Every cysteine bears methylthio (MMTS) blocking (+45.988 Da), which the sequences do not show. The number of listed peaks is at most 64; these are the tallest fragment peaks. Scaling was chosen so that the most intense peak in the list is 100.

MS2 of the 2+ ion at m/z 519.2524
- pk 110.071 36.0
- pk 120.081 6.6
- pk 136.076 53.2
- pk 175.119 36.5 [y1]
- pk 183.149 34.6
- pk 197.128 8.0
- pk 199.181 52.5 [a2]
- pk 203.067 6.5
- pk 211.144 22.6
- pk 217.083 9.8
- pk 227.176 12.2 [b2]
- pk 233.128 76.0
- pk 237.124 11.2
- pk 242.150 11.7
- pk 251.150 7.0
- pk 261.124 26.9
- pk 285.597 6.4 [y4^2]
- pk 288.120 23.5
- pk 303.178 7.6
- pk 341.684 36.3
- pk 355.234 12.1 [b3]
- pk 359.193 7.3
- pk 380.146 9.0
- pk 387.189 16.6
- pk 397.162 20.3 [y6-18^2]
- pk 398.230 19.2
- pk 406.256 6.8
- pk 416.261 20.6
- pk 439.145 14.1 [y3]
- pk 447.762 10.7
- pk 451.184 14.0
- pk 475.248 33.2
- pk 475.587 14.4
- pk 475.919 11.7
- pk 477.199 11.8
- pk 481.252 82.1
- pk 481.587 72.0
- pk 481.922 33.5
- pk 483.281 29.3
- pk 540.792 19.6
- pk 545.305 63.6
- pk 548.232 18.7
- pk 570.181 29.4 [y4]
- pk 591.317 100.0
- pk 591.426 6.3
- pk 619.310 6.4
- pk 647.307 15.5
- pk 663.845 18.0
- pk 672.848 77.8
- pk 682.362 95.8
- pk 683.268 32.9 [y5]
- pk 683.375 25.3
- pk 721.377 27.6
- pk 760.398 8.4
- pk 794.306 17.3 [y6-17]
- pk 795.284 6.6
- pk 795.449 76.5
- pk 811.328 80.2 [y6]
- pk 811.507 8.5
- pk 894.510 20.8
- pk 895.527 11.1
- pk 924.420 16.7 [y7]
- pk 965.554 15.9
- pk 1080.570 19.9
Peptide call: ILQIMCDR, 0.99
PTMs: only the fixed ones
Elemental formula: C42H76N12O12S3
Precursor error: +3.3 ppm
Source protein: Acyl-CoA dehydrogenase family member 11 (Acad11, B3DMA2)
Measured neutral mass: 1036.490 Da
Probably mixed in: LPYTDAVLHEIQR (3+), giving 211.144 b2, 303.178 y2, 416.261 y3, 545.305 y4, 682.362 y5, 795.449 y6, 965.554 y8

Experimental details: The sample derives from Rattus norvegicus. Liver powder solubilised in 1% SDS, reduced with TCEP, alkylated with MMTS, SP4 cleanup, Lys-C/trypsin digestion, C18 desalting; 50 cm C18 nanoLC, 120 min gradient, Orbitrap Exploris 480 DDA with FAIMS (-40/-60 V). Conditions of this sample: strain: BXH6 recombinant inbred; material: liver; genotype: Tuft1 nonsense mutant. The sample was digested using trypsin. Fragment spectra were generated by HCD and measured on Orbitrap Exploris 480.